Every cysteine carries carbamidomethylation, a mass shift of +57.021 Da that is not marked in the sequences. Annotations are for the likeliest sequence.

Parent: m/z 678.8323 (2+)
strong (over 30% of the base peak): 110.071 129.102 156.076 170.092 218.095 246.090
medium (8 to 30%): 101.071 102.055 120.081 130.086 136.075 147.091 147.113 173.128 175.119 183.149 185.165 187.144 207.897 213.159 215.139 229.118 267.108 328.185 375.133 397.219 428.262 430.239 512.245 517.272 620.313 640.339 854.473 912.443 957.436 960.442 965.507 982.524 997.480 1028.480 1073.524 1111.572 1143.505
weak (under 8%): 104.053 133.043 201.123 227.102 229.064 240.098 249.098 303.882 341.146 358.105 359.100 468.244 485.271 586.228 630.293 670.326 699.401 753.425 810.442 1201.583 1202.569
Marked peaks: 156.076: y_1, 397.219: y_3, 512.245: y_4, 640.339: y_5, 753.425: y_6, 854.473: y_7, 982.524: y_8, 1111.572: y_9, 246.090: b_2, 375.133: b_3, 960.442: b_8, 1073.524: b_9, 1201.583: b_10, 267.108: y_2-NH3, 965.507: y_8-NH3, 229.064: b_2-NH3, 358.105: b_3-NH3, 586.228: b_5-H2O, 218.095: a_2, 670.326: prec-NH3++, 187.144: int. TI-CO, 201.123: int. DL-CO, 215.139: int. TI, 229.118: int. DL, 485.271: int. KDLQ, 101.071: immonium Q, 102.055: immonium E, 104.053: immonium M, 110.071: immonium H
Possible sequences: {"NMEQTIKDLQH": "99%"}
PTMs: none | Chemical formula: C56H93N17O20S | Calculated monoisotopic mass: 1355.6503 Da | Precursor mass error: -0.2 ppm | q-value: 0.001 | Residues whose order the peaks leave open: N1-M2

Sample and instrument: Source species: Homo sapiens. Sample conditions: material: right atrium biopsy; clinical group: mitral valve regurgitation; fraction: 4. The digesting enzyme was trypsin. Spectra from Q Exactive, fragmentation method HCD.